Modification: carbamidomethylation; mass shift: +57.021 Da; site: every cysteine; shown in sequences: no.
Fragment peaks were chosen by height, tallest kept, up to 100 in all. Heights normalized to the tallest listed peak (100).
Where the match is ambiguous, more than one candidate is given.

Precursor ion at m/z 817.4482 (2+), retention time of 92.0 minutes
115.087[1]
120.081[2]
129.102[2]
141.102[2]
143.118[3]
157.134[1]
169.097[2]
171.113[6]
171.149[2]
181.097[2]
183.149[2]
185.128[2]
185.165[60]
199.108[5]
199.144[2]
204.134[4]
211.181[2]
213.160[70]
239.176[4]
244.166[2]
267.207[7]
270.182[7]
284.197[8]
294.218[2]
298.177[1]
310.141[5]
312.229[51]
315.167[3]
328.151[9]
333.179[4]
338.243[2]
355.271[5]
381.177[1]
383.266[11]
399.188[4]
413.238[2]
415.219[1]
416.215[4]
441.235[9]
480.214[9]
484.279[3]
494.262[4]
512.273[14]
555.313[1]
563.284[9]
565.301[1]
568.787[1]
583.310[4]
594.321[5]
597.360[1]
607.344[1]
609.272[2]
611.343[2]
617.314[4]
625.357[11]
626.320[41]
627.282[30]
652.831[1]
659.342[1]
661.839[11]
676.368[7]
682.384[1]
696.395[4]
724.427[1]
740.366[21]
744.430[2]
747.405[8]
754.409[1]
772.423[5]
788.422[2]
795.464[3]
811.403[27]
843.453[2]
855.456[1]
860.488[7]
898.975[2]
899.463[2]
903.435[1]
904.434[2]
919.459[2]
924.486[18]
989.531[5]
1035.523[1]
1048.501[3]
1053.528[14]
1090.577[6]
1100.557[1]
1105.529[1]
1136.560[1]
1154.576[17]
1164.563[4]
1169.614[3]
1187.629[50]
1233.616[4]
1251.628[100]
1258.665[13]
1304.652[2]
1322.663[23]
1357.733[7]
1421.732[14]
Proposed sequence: LVVAPTELAIFM(ox)EGK
Confidence: 99%
Not ruled out: nothing close
Modified residues: oxidation on M12
Chemical formula: C75H124N16O22S
Matched intensity: 89%
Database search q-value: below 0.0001
Taxon: Pisum sativum
Order taken from the database: L1-V2, G14-K15
Ions assigned:
y2 204.134
y3 333.179
y4 480.214
y5 627.282
y6 740.366
y7 811.403
y8 924.486
y9 1053.528
y10 1154.576
y11 1251.628
y11^2 626.320
y12 1322.663
y12^2 661.839
y13 1421.732
b2 213.160
b3 312.229
b4 383.266
y1-H2O 129.102
y3-H2O 315.167
y4-CH4SO 416.215
y5-CH4SO 563.284
y5-H2O 609.272
y6-CH4SO 676.368
y7-CH4SO 747.405
y8-CH4SO 860.488
y9-CH4SO 989.531
y9-H2O 1035.523
y10-CH4SO 1090.577
y10-H2O 1136.560
y10-H2O^2 568.787
y11-CH4SO 1187.629
y11-H2O 1233.616
y11-CH4SO^2 594.321
y11-H2O^2 617.314
y12-CH4SO 1258.665
y12-H2O 1304.652
y12-H2O^2 652.831
y13-CH4SO 1357.733
b3-H2O 294.218
a2 185.165
a4 355.271
int(AP-CO) 141.102
int(VA-CO) 143.118
int(LA-CO) 157.134
int(AP) 169.097
int(VA) 171.113
int(VV-CO) 171.149
int(PT-H2O) 181.097
int(LA) 185.128
int(PT) 199.108
int(VV) 199.144
int(VVA) 270.182
int(PTE-H2O) 310.141
int(PTE) 328.151
int(APTE) 399.188
int(TELA) 415.219
int(PTEL) 441.235
int(PTELA) 512.273
int(PTELAI) 625.357
imm(F) 120.081

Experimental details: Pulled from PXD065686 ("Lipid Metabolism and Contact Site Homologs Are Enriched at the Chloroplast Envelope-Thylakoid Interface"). Species of origin: Lathyrus oleraceus. Experimental condition: material: chloroplast membrane fraction; extract: sucrose gradient membrane fraction, in-gel tryptic digest. The proteins had been digested by trypsin. The experiment used Orbitrap Eclipse as its mass spectrometer.